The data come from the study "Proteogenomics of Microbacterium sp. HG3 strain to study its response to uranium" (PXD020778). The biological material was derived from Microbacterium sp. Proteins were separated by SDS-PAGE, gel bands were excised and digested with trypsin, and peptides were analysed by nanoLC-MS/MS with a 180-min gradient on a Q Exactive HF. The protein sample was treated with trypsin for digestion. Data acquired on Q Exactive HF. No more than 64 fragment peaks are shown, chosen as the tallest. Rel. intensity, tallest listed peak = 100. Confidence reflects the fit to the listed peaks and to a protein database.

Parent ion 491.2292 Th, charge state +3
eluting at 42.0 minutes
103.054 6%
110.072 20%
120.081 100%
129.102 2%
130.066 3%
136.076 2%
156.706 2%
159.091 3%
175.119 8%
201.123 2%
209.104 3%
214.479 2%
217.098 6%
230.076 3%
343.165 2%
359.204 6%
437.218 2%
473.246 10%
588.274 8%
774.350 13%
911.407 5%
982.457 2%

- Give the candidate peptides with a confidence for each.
  1. FNDLAHWDNPSR [0.99]

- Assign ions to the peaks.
  - 110.07: imm(H)
- 120.08: imm(F)
- 159.09: imm(W)
- 175.12: y1
- 209.10: internal-AH
- 230.08: internal-ND
- 359.20: y3
- 473.25: y4
- 588.27: y5
- 774.35: y6
- 911.41: y7
- 982.46: y8

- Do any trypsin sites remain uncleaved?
  It has none.

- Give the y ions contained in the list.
  y1, y3, y4, y5, y6, y7 and y8.

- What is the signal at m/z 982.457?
  The signal at m/z 982.457 is annotated y8: the last 8 residues (AHWDNPSR), charge 1+.